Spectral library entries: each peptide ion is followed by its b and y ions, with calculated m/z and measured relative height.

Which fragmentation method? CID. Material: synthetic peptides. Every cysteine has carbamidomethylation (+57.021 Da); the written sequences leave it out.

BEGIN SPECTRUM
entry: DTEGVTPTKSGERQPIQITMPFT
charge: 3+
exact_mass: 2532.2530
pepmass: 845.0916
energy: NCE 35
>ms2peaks
m/z 267.134 (1) y2,
m/z 346.124 (5) b3,
m/z 364.187 (11) y3,
m/z 403.146 (1) b4,
m/z 465.232 (1) b9^2,
m/z 495.227 (2) y4,
m/z 502.214 (1) b5,
m/z 537.259 (1) b11^2,
m/z 596.275 (1) y5,
m/z 603.262 (1) b6,
m/z 666.361 (1) y11^2,
m/z 679.831 (2) b13^2,
m/z 700.315 (1) b7,
m/z 709.359 (2) y6,
m/z 759.393 (1) y13^2,
m/z 801.362 (4) b8,
m/z 802.909 (2) y14^2,
m/z 837.417 (1) y7,
m/z 866.956 (1) y15^2,
m/z 912.958 (3) b17^2,
m/z 917.480 (1) y16^2,
m/z 929.457 (1) b9,
m/z 950.502 (1) y8,
m/z 966.006 (3) y17^2,
m/z 969.500 (10) b18^2,
m/z 1016.490 (4) b10,
m/z 1016.530 (4) y18^2,
m/z 1020.024 (9) b19^2,
m/z 1047.554 (1) y9,
m/z 1073.511 (1) b11,
m/z 1085.544 (100) b20^2,
m/z 1094.575 (4) y20^2,
m/z 1134.070 (1) b21^2,
m/z 1159.096 (4) y21^2,
m/z 1175.613 (1) y10,
m/z 1202.554 (1) b12,
m/z 1207.605 (4) b22^2,
m/z 1209.620 (1) y22^2,
m/z 1331.714 (1) y11,
m/z 1358.655 (1) b13,
m/z 1460.757 (1) y12,
m/z 1583.766 (1) b15
END SPECTRUM

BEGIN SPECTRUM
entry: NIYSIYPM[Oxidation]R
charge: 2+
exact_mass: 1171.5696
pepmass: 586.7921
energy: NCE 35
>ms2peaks
m/z 175.119 (1) y1,
m/z 228.134 (18) b2,
m/z 322.154 (1) y2,
m/z 348.181 (1) y5^2,
m/z 391.198 (20) b3,
m/z 419.207 (36) y3,
m/z 473.229 (11) y7^2,
m/z 478.230 (9) b4,
m/z 529.771 (7) y8^2,
m/z 582.270 (2) y4,
m/z 591.314 (2) b5,
m/z 695.354 (17) y5,
m/z 754.377 (20) b6,
m/z 782.387 (41) y6,
m/z 851.430 (1) b7,
m/z 945.450 (100) y7,
m/z 998.465 (2) b8,
m/z 1058.534 (1) y8
END SPECTRUM

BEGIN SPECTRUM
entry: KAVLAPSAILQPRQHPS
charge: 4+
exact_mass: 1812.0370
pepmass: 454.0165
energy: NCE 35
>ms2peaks
m/z 200.139 (1) b2,
m/z 203.103 (18) y2,
m/z 241.130 (1) y6^3,
m/z 242.168 (7) b5^2,
m/z 283.816 (5) y7^3,
m/z 290.694 (3) b6^2,
m/z 299.208 (3) b3,
m/z 321.510 (2) y8^3,
m/z 334.211 (5) b7^2,
m/z 340.162 (2) y3,
m/z 359.205 (10) y9^3,
m/z 361.191 (14) y6^2,
m/z 369.729 (4) b8^2,
m/z 382.884 (5) y10^3,
m/z 412.292 (32) b4,
m/z 425.220 (11) y7^2,
m/z 426.271 (13) b9^2,
m/z 444.246 (88) y12^3,
m/z 449.282 (1) b13^3,
m/z 468.220 (3) y4,
m/z 481.762 (57) y8^2,
m/z 482.813 (4) b10^2,
m/z 483.329 (100) b5,
m/z 491.968 (2) b14^3,
m/z 505.619 (2) y14^3,
m/z 538.304 (62) y9^2,
m/z 538.642 (62) y15^3,
m/z 546.842 (2) b11^2,
m/z 562.321 (3) y16^3,
m/z 570.005 (4) b16^3,
m/z 573.823 (11) y10^2,
m/z 580.382 (4) b6,
m/z 595.369 (2) b12^2,
m/z 617.339 (15) y11^2,
m/z 665.865 (4) y12^2,
m/z 667.414 (3) b7,
m/z 673.419 (1) b13^2,
m/z 701.383 (1) y13^2,
m/z 721.374 (4) y6,
m/z 737.449 (1) b14^2,
m/z 738.451 (4) b8,
m/z 757.926 (1) y14^2,
m/z 805.978 (1) b15^2,
m/z 807.460 (1) y15^2,
m/z 842.978 (1) y16^2,
m/z 849.433 (1) y7,
m/z 851.535 (1) b9,
m/z 854.504 (1) b16^2,
m/z 962.517 (1) y8,
m/z 964.619 (1) b10,
m/z 1075.601 (1) y9,
m/z 1146.638 (1) y10
END SPECTRUM

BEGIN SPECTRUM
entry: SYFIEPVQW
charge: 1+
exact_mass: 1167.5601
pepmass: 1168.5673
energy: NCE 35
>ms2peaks
m/z 333.156 (2) y2,
m/z 398.171 (2) b3,
m/z 432.224 (1) y3,
m/z 511.255 (4) b4,
m/z 529.277 (100) y4,
m/z 640.298 (16) b5,
m/z 658.320 (16) y5,
m/z 737.350 (2) b6,
m/z 771.404 (7) y6,
m/z 836.419 (24) b7,
m/z 918.472 (13) y7,
m/z 964.477 (65) b8,
m/z 1081.535 (1) y8
END SPECTRUM

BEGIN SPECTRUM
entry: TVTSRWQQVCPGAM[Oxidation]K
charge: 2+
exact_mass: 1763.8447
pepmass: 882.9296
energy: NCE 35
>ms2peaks
m/z 294.148 (4) y2,
m/z 302.171 (1) b3,
m/z 365.185 (2) y3,
m/z 389.203 (1) b4,
m/z 422.207 (3) y4,
m/z 430.225 (1) b7^2,
m/z 494.254 (1) b8^2,
m/z 517.742 (1) y9^2,
m/z 519.260 (38) y5,
m/z 543.788 (2) b9^2,
m/z 545.304 (8) b5,
m/z 623.803 (1) b10^2,
m/z 672.330 (1) b11^2,
m/z 679.290 (29) y6,
m/z 688.832 (2) y11^2,
m/z 700.841 (4) b12^2,
m/z 731.383 (6) b6,
m/z 732.348 (5) y12^2,
m/z 736.359 (5) b13^2,
m/z 778.359 (11) y7,
m/z 782.872 (14) y13^2,
m/z 809.877 (9) b14^2,
m/z 832.406 (2) y14^2,
m/z 859.442 (22) b7,
m/z 906.417 (5) y8,
m/z 987.501 (17) b8,
m/z 1034.476 (3) y9,
m/z 1086.569 (81) b9,
m/z 1220.555 (5) y10,
m/z 1246.600 (100) b10,
m/z 1343.652 (1) b11,
m/z 1376.656 (1) y11,
m/z 1400.674 (6) b12,
m/z 1463.688 (1) y12,
m/z 1471.711 (17) b13,
m/z 1564.736 (1) y13,
m/z 1618.746 (3) b14,
m/z 1663.804 (1) y14
END SPECTRUM

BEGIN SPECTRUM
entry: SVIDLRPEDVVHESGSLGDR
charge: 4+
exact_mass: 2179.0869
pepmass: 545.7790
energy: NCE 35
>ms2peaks
m/z 175.119 (1) y1,
m/z 187.108 (3) b2,
m/z 230.629 (1) y4^2,
m/z 274.145 (1) y5^2,
m/z 290.146 (1) y2,
m/z 300.192 (1) b3,
m/z 302.656 (1) y6^2,
m/z 319.818 (1) y9^3,
m/z 342.706 (1) b6^2,
m/z 346.172 (1) y7^2,
m/z 347.167 (1) y3,
m/z 352.840 (1) y10^3,
m/z 391.232 (1) b7^2,
m/z 415.219 (1) b4,
m/z 424.206 (1) y12^3,
m/z 454.245 (1) b12^3,
m/z 455.753 (1) b8^2,
m/z 460.251 (1) y4,
m/z 467.220 (1) y13^3,
m/z 479.223 (1) y9^2,
m/z 497.260 (1) b13^3,
m/z 499.571 (6) y14^3,
m/z 513.267 (1) b9^2,
m/z 526.270 (1) b14^3,
m/z 528.303 (2) b5,
m/z 547.283 (1) y5,
m/z 551.604 (1) y15^3,
m/z 562.801 (1) b10^2,
m/z 574.288 (1) b16^3,
m/z 578.291 (1) y11^2,
m/z 589.299 (8) y16^3,
m/z 604.305 (1) y6,
m/z 611.983 (1) b17^3,
m/z 612.335 (1) b11^2,
m/z 627.641 (13) y17^3,
m/z 635.805 (1) y12^2,
m/z 665.336 (100) y18^3,
m/z 669.332 (1) b19^3,
m/z 680.865 (1) b12^2,
m/z 684.404 (1) b6,
m/z 691.337 (1) y7,
m/z 698.359 (1) y19^3,
m/z 745.386 (1) b13^2,
m/z 748.852 (2) y14^2,
m/z 781.457 (1) b7,
m/z 817.413 (1) b15^2,
m/z 820.380 (1) y8,
m/z 860.929 (1) b16^2,
m/z 883.445 (1) y16^2,
m/z 910.499 (1) b8,
m/z 917.471 (1) b17^2,
m/z 957.438 (1) y9,
m/z 997.500 (1) y18^2,
m/z 1003.495 (1) b19^2,
m/z 1025.526 (1) b9
END SPECTRUM

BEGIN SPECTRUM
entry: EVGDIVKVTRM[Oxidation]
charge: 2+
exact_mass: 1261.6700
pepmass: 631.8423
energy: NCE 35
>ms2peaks
m/z 229.118 (4) b2,
m/z 286.140 (7) b3,
m/z 322.154 (8) y2,
m/z 325.686 (6) y5^2,
m/z 371.211 (1) b7^2,
m/z 375.221 (4) y6^2,
m/z 401.167 (13) b4,
m/z 423.202 (57) y3,
m/z 431.763 (42) y7^2,
m/z 471.269 (2) b9^2,
m/z 489.276 (8) y8^2,
m/z 514.251 (25) b5,
m/z 517.787 (84) y9^2,
m/z 522.270 (70) y4,
m/z 549.319 (84) b10^2,
m/z 567.321 (84) y10^2,
m/z 613.319 (18) b6,
m/z 650.365 (100) y5,
m/z 741.414 (5) b7,
m/z 749.434 (87) y6,
m/z 840.483 (22) b8,
m/z 862.518 (39) y7,
m/z 941.530 (6) b9,
m/z 977.545 (4) y8,
m/z 1034.566 (23) y9,
m/z 1097.631 (6) b10
END SPECTRUM

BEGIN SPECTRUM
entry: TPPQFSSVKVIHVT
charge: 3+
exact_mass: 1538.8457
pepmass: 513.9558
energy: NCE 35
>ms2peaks
m/z 199.108 (4) b2,
m/z 219.134 (1) y2,
m/z 235.142 (1) y4^2,
m/z 284.676 (1) y5^2,
m/z 296.160 (1) b3,
m/z 348.724 (1) y6^2,
m/z 356.193 (1) y3,
m/z 398.258 (1) y7^2,
m/z 424.219 (1) b4,
m/z 469.277 (1) y4,
m/z 485.290 (1) y9^2,
m/z 536.295 (1) b10^2,
m/z 558.824 (2) y10^2,
m/z 568.345 (1) y5,
m/z 571.287 (1) b5,
m/z 592.837 (1) b11^2,
m/z 622.854 (3) y11^2,
m/z 658.320 (1) b6,
m/z 661.367 (18) b12^2,
m/z 671.380 (100) y12^2,
m/z 696.440 (1) y6,
m/z 710.901 (5) b13^2,
m/z 719.906 (3) y13^2,
m/z 745.352 (1) b7,
m/z 795.509 (1) y7,
m/z 844.420 (1) b8,
m/z 882.541 (1) y8,
m/z 969.573 (1) y9,
m/z 972.515 (1) b9,
m/z 1071.583 (1) b10,
m/z 1116.641 (1) y10,
m/z 1184.667 (1) b11
END SPECTRUM

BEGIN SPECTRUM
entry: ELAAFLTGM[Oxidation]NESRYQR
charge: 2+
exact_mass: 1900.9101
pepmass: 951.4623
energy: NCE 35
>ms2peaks
m/z 303.178 (4) y2,
m/z 314.171 (9) b3,
m/z 385.208 (3) b4,
m/z 466.241 (22) y3,
m/z 532.277 (15) b5,
m/z 550.251 (6) y8^2,
m/z 578.762 (7) y9^2,
m/z 622.342 (9) y4,
m/z 629.286 (13) y10^2,
m/z 645.361 (10) b6,
m/z 709.374 (100) y5,
m/z 718.846 (3) b13^2,
m/z 746.408 (9) b7,
m/z 794.880 (7) y13^2,
m/z 800.377 (29) b14^2,
m/z 803.430 (10) b8,
m/z 830.399 (13) y14^2,
m/z 838.417 (20) y6,
m/z 864.406 (14) b15^2,
m/z 952.460 (3) y7,
m/z 1064.508 (4) b10,
m/z 1099.495 (1) y8,
m/z 1156.516 (7) y9,
m/z 1193.551 (17) b11,
m/z 1257.564 (5) y10,
m/z 1280.583 (5) b12,
m/z 1370.648 (1) y11,
m/z 1436.684 (19) b13,
m/z 1517.717 (1) y12,
m/z 1588.754 (1) y13,
m/z 1599.747 (4) b14,
m/z 1659.791 (3) y14,
m/z 1727.806 (27) b15,
m/z 1772.875 (1) y15
END SPECTRUM

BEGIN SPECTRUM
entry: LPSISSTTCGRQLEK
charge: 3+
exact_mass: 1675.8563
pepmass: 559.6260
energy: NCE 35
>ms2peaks
m/z 195.123 (1) y3^2,
m/z 211.144 (7) b2,
m/z 259.153 (1) y4^2,
m/z 276.155 (1) y2,
m/z 298.176 (4) b3,
m/z 337.203 (1) y5^2,
m/z 365.714 (2) y6^2,
m/z 389.239 (1) y3,
m/z 411.260 (3) b4,
m/z 445.729 (2) y7^2,
m/z 496.253 (4) y8^2,
m/z 498.292 (4) b5,
m/z 517.298 (5) y4,
m/z 580.790 (2) b11^2,
m/z 585.324 (2) b6,
m/z 590.293 (7) y10^2,
m/z 633.809 (46) y11^2,
m/z 644.819 (2) b12^2,
m/z 673.399 (2) y5,
m/z 686.372 (2) b7,
m/z 690.351 (20) y12^2,
m/z 701.361 (26) b13^2,
m/z 730.421 (7) y6,
m/z 733.867 (100) y13^2,
m/z 765.883 (7) b14^2,
m/z 782.393 (45) y14^2,
m/z 787.420 (1) b8,
m/z 890.451 (1) y7,
m/z 947.450 (1) b9,
m/z 991.499 (1) y8,
m/z 1004.472 (1) b10,
m/z 1092.547 (1) y9,
m/z 1160.573 (1) b11,
m/z 1179.579 (1) y10,
m/z 1266.611 (1) y11,
m/z 1288.631 (1) b12,
m/z 1401.715 (1) b13,
m/z 1466.727 (1) y13
END SPECTRUM

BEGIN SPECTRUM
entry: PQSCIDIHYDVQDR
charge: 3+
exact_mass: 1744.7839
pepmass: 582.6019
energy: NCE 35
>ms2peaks
m/z 175.119 (2) y1,
m/z 226.119 (9) b2,
m/z 259.140 (1) y4^2,
m/z 290.146 (1) y2,
m/z 313.151 (2) b3,
m/z 398.185 (1) y6^2,
m/z 418.204 (3) y3,
m/z 466.715 (23) y7^2,
m/z 473.181 (2) b4,
m/z 476.221 (23) b8^2,
m/z 517.273 (9) y4,
m/z 523.257 (95) y8^2,
m/z 557.753 (7) b9^2,
m/z 586.265 (1) b5,
m/z 615.266 (8) b10^2,
m/z 632.300 (17) y5,
m/z 637.312 (3) y10^2,
m/z 664.801 (2) b11^2,
m/z 701.292 (61) b6,
m/z 717.328 (8) y11^2,
m/z 728.830 (1) b12^2,
m/z 760.844 (100) y12^2,
m/z 786.343 (11) b13^2,
m/z 795.363 (45) y6,
m/z 814.376 (5) b7,
m/z 824.873 (12) y13^2,
m/z 932.422 (5) y7,
m/z 951.435 (1) b8,
m/z 1045.506 (2) y8,
m/z 1114.499 (1) b9,
m/z 1160.533 (1) y9,
m/z 1229.526 (1) b10,
m/z 1273.617 (1) y10,
m/z 1328.594 (1) b11,
m/z 1456.653 (1) b12
END SPECTRUM

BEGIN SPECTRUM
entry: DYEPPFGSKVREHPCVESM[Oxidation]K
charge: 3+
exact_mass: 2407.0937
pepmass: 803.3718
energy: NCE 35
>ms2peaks
m/z 279.098 (6) b2,
m/z 294.148 (1) y2,
m/z 305.149 (1) y5^2,
m/z 381.180 (3) y3,
m/z 385.165 (1) y6^2,
m/z 408.140 (4) b3,
m/z 502.220 (2) y8^2,
m/z 505.193 (1) b4,
m/z 510.223 (1) y4,
m/z 511.235 (1) b9^2,
m/z 566.742 (2) y9^2,
m/z 602.246 (1) b5,
m/z 609.291 (2) y5,
m/z 638.820 (3) b11^2,
m/z 694.326 (4) y11^2,
m/z 703.341 (4) b12^2,
m/z 749.314 (8) b6,
m/z 758.374 (5) y12^2,
m/z 771.870 (33) b13^2,
m/z 806.336 (1) b7,
m/z 820.397 (1) b14^2,
m/z 830.401 (5) y14^2,
m/z 866.375 (14) y7,
m/z 893.368 (1) b8,
m/z 900.412 (1) b15^2,
m/z 903.935 (4) y15^2,
m/z 949.946 (1) b16^2,
m/z 952.461 (23) y16^2,
m/z 1000.988 (100) y17^2,
m/z 1003.434 (1) y8,
m/z 1014.468 (10) b17^2,
m/z 1021.463 (1) b9,
m/z 1057.984 (2) b18^2,
m/z 1065.509 (10) y18^2,
m/z 1120.531 (1) b10,
m/z 1131.501 (4) b19^2,
m/z 1132.476 (3) y9,
m/z 1276.632 (1) b11,
m/z 1288.577 (1) y10,
m/z 1387.646 (1) y11,
m/z 1405.675 (1) b12,
m/z 1542.734 (1) b13,
m/z 1602.773 (1) y13
END SPECTRUM